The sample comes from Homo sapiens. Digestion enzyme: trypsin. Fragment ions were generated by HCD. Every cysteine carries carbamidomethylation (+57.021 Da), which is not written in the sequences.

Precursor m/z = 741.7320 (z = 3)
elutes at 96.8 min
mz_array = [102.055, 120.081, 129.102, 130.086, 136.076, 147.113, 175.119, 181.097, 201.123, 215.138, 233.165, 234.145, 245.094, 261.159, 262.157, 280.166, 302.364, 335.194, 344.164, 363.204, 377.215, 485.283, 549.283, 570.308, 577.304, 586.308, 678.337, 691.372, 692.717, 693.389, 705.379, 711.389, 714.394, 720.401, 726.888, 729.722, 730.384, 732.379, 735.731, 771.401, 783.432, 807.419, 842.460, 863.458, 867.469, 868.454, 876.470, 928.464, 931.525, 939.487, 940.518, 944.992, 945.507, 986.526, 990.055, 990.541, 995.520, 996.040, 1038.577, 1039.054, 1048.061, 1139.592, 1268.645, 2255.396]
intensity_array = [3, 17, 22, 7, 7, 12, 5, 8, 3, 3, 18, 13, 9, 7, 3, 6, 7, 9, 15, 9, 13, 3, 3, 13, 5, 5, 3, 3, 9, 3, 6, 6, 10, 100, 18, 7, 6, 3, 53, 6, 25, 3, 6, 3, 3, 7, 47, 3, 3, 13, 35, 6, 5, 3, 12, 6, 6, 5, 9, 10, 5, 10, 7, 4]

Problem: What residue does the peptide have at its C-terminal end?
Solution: Lysine, written K.

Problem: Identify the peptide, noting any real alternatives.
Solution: M(+15.99)PVKWIAIESLADRVYTSK (prob. 0.99)

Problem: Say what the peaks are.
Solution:
ion	m/z
parent-CH4SO+++	720.401
parent-H2O+++	735.731
y15++	876.470
y16++	940.518
y14++	783.432
y1-H2O+	129.102
y13++	726.888
b3+	344.164
y8+	939.487
y10++	570.308
y2+	234.145
y6++	377.215
y1+	147.113
y17++	990.055
b18++	1039.054
y10+	1139.592
y18+++	692.717
y3+	335.194
b2+	245.094
y18++	1038.577
b2-CH4SO+	181.097
Imm-Y	136.076
y7+	868.454
y1-NH3+	130.086
y11+	1268.645
b7+	842.460
b17++	995.520
b16++	944.992
b3-CH4SO+	280.166
b10-H2O++	577.304
b10++	586.308
y16-H2O++	931.525
y12++	691.372
b17-H2O++	986.526
Imm-E	102.055
b15++	863.458
internal-SL	201.123
y15-H2O++	867.469